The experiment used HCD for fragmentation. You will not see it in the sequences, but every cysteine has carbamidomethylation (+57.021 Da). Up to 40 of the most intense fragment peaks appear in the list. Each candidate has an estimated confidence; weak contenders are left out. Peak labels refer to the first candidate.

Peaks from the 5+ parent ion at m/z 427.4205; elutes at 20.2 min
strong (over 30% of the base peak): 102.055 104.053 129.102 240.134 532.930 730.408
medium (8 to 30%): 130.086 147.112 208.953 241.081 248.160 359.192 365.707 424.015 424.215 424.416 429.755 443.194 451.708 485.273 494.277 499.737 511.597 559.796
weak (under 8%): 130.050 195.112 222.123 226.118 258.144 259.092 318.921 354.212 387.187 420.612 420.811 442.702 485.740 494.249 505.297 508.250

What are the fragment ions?
y1 +K 147.112; y2 +T 248.160; y4 +KE 505.297; y6 +PQ 730.408; y6++ 365.707; y7++ +K 429.755; y8++ +E 494.277; y9++ +M 559.796; b2 +KE 258.144; b6++ 387.187; b7++ +E 451.708; b8++ +L 508.250; y1-H2O 129.102; y1-NH3 130.086; y3-H2O 359.192; y8-H2O++ 485.273; b2-H2O 240.134; b7-H2O++ 442.702; b7-NH3++ 443.194; b8-NH3++ 499.737; parent-NH3^5 424.015; int PQ 226.118; int EE-H2O 241.081; int EE 259.092; int KPQ 354.212; Imm-E 102.055; Imm-M 104.053; parent-NH3^5 13C 424.215; parent-NH3^5 13C2 424.416

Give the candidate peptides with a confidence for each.
KEKEEEELMEKPQKETK (0.99)